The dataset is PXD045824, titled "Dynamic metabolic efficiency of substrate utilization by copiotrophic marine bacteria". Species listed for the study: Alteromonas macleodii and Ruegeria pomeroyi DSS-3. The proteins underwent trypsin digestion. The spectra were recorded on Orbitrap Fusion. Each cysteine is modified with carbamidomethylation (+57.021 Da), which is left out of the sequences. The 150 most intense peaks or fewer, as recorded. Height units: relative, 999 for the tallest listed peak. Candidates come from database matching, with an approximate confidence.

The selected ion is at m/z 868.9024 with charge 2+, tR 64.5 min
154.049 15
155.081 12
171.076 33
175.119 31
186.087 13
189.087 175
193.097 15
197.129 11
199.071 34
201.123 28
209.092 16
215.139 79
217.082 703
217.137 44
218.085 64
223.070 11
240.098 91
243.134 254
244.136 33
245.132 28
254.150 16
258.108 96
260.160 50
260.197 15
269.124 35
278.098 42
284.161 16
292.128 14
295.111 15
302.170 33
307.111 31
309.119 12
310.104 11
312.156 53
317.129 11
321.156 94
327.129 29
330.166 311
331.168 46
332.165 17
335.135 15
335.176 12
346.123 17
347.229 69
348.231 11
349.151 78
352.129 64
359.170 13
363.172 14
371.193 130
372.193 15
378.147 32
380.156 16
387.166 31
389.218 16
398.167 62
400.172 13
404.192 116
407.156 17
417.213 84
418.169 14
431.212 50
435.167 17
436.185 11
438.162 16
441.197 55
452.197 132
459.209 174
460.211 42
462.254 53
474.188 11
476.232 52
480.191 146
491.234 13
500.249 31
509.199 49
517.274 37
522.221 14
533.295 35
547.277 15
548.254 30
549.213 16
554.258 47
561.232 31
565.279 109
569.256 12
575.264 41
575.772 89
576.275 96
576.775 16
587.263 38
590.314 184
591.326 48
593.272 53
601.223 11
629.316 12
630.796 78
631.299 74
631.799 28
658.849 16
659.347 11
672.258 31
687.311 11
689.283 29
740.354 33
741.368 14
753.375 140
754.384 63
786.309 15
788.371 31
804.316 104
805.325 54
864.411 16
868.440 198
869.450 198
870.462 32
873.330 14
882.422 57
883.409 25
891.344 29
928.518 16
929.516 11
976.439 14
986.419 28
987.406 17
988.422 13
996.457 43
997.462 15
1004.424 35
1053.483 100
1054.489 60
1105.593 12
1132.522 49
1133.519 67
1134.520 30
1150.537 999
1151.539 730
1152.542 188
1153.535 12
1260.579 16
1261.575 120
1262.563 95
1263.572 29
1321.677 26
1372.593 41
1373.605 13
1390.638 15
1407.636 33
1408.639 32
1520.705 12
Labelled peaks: 1150.537: y11 | 1151.539: y11 M+1 | 217.082: b2 | 330.166: b3 | 243.134: int EI | 1152.542: y11 M+2 | 590.314: y6 | 189.087: a2 | 459.209: b4 | 753.375: y7 | 371.193: int IEQ | 1261.575: y12-NH3 | 1053.483: y10 | 576.275: y11 2+ M+1 | 258.108: int EQ | 240.098: int EQ-H2O | 575.772: y11 2+ | 215.139: int EI-CO | 630.796: y12-H2O 2+ | 631.299: y12-H2O 2+ M+1 | 347.229: y3 | 1133.519: y11-NH3 | 218.085: b2 M+1 | 754.384: y7 M+1 | 398.167: int PGNE | 1054.489: y10 M+1 | 882.422: y8 | 441.197: b4-H2O | 312.156: b3-H2O | 462.254: y4 | 431.212: a4 | 1132.522: y11-H2O | 331.168: b3 M+1 | 996.457: y9 | 460.211: b4 M+1 | 587.263: b5 | 533.295: y5 | 269.124: int PGN | 199.071: b2-H2O | 244.136: int EI M+1 | 1407.636: y13 | 302.170: a3 | 1408.639: y13 M+1 | 561.232: int PGNEY | 1134.520: y11-NH3 M+1 | 201.123: int SI | 631.799: y12-H2O 2+ M+2 | 407.156: int NEY | 576.775: y11 2+ M+2 | 864.411: y8-H2O | 1260.579: y12-H2O | 997.462: y9 M+1 | 372.193: int IEQ M+1 | 260.197: y2 | 292.128: int YGA | 155.081: int PG | 569.256: b5-H2O | 348.231: y3 M+1
Best match: SEIEQPGNEYGADSIK
Confidence: firm, 99%
Calculated mass: 1735.7901 Da
Share of listed intensity explained: 66%
Precursor neutral mass: 1735.790 Da